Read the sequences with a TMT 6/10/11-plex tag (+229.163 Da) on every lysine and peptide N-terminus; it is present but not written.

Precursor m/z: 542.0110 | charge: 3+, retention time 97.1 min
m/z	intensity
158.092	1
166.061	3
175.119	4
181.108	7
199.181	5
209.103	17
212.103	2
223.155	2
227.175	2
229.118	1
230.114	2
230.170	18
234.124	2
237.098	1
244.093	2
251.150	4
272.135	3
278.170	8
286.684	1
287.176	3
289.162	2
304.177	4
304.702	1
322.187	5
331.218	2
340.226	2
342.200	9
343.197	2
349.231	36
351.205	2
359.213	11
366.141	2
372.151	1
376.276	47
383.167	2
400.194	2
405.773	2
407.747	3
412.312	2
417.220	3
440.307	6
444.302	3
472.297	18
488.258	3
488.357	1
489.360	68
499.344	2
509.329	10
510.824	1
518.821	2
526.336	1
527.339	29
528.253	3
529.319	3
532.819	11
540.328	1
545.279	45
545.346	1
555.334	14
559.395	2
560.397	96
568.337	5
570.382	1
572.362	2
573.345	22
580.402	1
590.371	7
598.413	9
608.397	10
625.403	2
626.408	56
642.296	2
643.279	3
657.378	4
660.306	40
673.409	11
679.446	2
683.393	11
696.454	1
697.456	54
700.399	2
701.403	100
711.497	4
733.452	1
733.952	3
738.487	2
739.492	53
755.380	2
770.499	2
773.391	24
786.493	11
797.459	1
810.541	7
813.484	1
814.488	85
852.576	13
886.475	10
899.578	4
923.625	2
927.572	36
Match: EITQLIHAIK
Assignment confidence: very high
Not ruled out: none
Calculated monoisotopic mass: 1623.0125 Da; Error: -0.8 ppm; Bond coverage: 9 of 9; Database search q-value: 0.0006; Observed mass: 1623.011 Da; Residues whose order the peaks leave open: none
Assignments:
* 701.403 = b(4)
* 560.397 = y(3)
* 814.488 = b(5)
* 489.360 = y(2)
* 697.456 = y(4)
* 376.276 = y(1)
* 927.572 = b(6)
* 349.231 = y(4)++
* 573.345 = b(3)
* 472.297 = b(2)
* 230.170 = cleaved tag
* 209.103 = internal-HA
* 555.334 = b(3)-H2O
* 532.819 = b(7)++
* 786.493 = a(5)
* 673.409 = a(4)
* 683.393 = b(4)-H2O
* 359.213 = b(1)
* 810.541 = y(5)
* 181.108 = internal-HA-CO
* 199.181 = internal-LI-CO
* 322.187 = internal-IHA
* 568.337 = b(8)++
* 251.150 = internal-IH
* 899.578 = a(6)
* 444.302 = a(2)
* 331.218 = a(1)
* 223.155 = internal-IH-CO
* 212.103 = internal-TQ-H2O
* 343.197 = internal-ITQ
* 679.446 = y(4)-H2O
* 230.114 = internal-TQ
* 227.175 = internal-LI
* 405.773 = y(5)++
* 923.625 = y(6)
* 797.459 = b(5)-NH3
* 545.346 = a(3)

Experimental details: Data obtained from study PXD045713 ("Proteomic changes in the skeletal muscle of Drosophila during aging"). The sample under study is from Drosophila melanogaster. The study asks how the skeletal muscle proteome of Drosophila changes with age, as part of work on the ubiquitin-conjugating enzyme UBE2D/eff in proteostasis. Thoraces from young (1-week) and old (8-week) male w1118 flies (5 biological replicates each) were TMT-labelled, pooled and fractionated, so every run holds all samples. Sample conditions: run type: fraction series; strain: w1118; material: thorax (skeletal muscle), male; mixed conditions: age 1 week and 8 weeks; fraction: 7. Digest: trypsin. Fragmentation was carried out by HCD, with Orbitrap Fusion as the instrument.